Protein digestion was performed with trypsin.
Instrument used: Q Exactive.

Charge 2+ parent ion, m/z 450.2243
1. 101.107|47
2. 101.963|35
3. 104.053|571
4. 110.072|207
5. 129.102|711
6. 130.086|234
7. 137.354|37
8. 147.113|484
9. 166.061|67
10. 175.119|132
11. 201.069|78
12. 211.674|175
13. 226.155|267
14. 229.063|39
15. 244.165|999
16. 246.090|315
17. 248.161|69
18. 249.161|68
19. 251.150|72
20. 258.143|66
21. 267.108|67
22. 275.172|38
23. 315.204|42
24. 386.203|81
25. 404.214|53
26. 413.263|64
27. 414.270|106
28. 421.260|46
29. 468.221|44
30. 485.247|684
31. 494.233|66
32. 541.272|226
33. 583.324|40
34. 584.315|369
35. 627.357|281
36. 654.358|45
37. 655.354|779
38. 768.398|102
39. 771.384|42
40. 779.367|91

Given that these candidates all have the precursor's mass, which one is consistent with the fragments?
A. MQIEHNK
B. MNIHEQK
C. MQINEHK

Best fit: B

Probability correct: 99%
Identified fragments: 129.102 = y1-H2O | 104.053 = imm(M) | 147.113 = y1 | 246.090 = b2 | 130.086 = y1-NH3 | 541.272 = y4 | 110.072 = imm(H) | 768.398 = y6 | 386.203 = y3-H2O | 494.233 = int. NIHE | 258.143 = y2-NH3 | 404.214 = y3 | 101.107 = imm(K) | 654.358 = y5 | 229.063 = b2-NH3 | 275.172 = y2